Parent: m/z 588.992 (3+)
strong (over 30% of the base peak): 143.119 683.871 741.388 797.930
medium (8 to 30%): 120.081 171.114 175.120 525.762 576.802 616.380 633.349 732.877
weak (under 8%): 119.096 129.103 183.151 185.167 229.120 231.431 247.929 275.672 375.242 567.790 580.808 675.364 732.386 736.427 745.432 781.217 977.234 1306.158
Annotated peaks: [(175.120, "y1"), (375.242, "y3"), (616.380, "y5"), (576.802, "y10²⁺"), (633.349, "y11²⁺"), (683.871, "y12²⁺"), (741.388, "y13²⁺"), (797.930, "y14²⁺"), (171.114, "b2"), (675.364, "y12-NH3²⁺"), (732.386, "y13-H2O²⁺"), (732.877, "y13-NH3²⁺"), (143.119, "a2"), (229.120, "int(ID)")]
Sequence: AVIDTINGLTEQILSR and a sodium ion in place of a proton (+21.982 Da), position not fixed by the fragments
Match confidence: 0.90
Lower-ranked matches: nothing close

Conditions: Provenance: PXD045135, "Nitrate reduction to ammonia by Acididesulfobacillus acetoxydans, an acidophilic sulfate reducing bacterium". The sample derives from Acididesulfobacillus acetoxydans. Sample details: strain: DSM 29876; material: cells; medium: anoxic basal medium with glycerol and yeast extract; time: mid-exponential phase; treatment: nitrate as electron acceptor (20 mM nitrate). Proteins were proteolysed with trypsin. Acquired on Orbitrap Exploris 480 with HCD.